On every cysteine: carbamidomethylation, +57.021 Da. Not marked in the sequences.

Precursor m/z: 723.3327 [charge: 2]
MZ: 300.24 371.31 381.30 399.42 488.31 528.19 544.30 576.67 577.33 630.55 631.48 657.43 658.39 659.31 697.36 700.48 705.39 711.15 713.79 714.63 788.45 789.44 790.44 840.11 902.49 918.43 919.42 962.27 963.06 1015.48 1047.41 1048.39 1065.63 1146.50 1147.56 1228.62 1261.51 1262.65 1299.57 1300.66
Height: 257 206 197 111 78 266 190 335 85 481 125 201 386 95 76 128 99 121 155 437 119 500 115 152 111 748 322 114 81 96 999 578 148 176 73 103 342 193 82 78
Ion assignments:
- 544.30: y4
- 658.39: y5 +N
- 789.44: y6 +M
- 918.43: y7 +E
- 1047.41: y8 +E
- 1146.50: y9 +V
- 1261.51: y10 +D
- 300.24: b3 +LAD
- 399.42: b4 +V
- 528.19: b5 +E
- 657.43: b6 +E
- 788.45: b7 +M
- 902.49: b8 +N
- 1065.63: b9 +Y
- 1228.62: b10 +Y
- 1299.57: b11 +A
- 371.31: a4
- 381.30: y3 or b4-H2O
- 714.63: p-H2O^2
- 659.31: y5 isotope
- 790.44: y6 isotope
- 919.42: y7 isotope
- 1048.39: y8 isotope
- 1147.56: y9 isotope
- 1262.65: y10 isotope
- 1300.66: b11 isotope
Candidate peptides:
1. LADVEEMNYYAK: 99%
Elemental formula: C64H96N14O22S | Mass error: -2.5 ppm | Intensity explained: 77% | Bond coverage: 10 of 11 | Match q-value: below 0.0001

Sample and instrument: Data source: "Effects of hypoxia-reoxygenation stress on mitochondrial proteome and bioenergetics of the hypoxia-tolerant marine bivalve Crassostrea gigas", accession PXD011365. The material is from Magallana gigas. Proteins were cut into peptides with trypsin. Fragment tolerance: 0.5 m/z.